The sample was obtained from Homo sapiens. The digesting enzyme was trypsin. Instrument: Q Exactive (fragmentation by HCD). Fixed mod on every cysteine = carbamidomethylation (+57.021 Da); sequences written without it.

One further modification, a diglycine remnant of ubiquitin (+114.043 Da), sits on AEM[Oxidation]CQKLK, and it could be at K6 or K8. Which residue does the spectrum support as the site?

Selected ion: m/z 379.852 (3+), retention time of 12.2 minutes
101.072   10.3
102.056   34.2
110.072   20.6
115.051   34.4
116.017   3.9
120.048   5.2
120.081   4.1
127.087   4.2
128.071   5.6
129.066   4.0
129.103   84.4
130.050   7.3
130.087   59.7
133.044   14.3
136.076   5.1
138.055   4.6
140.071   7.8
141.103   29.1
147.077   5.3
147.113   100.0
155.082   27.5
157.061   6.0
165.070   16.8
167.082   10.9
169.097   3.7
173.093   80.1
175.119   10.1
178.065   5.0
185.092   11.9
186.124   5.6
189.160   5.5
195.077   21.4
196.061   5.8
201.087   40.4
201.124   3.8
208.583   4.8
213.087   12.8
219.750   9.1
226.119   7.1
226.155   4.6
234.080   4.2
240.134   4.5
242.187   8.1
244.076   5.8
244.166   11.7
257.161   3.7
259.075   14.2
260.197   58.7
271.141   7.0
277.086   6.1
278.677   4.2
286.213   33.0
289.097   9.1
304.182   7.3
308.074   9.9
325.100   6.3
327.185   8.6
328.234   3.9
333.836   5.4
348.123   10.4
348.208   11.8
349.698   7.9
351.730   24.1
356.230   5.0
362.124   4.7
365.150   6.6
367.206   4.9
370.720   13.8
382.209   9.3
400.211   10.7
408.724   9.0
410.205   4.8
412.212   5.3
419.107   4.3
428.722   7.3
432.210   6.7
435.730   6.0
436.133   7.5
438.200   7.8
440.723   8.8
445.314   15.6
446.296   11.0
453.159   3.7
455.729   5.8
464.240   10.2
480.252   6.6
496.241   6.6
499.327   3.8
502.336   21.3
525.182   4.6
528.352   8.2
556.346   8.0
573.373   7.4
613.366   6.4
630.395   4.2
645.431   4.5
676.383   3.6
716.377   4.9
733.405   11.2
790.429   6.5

What is seen for y1 at 147.113 and y2 at 260.197 fits K6 and does not fit K8. It sits on K6: AEM[Oxidation]CQK[GG]LK.

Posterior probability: 0.99
Labelled peaks: 101.072 -> imm Q | 102.056 -> imm E | 129.103 -> y1-H2O | 130.087 -> y1-NH3 | 133.044 -> imm C(cam) | 147.113 -> y1 | 173.093 -> a2 | 201.087 -> b2 | 242.187 -> y2-H2O | 260.197 -> y2 | 348.123 -> b3 | 436.133 -> int. M[Oxidation]CQ | 502.336 -> y3 | 613.366 -> y4-NH3 | 630.395 -> y4 | 790.429 -> y5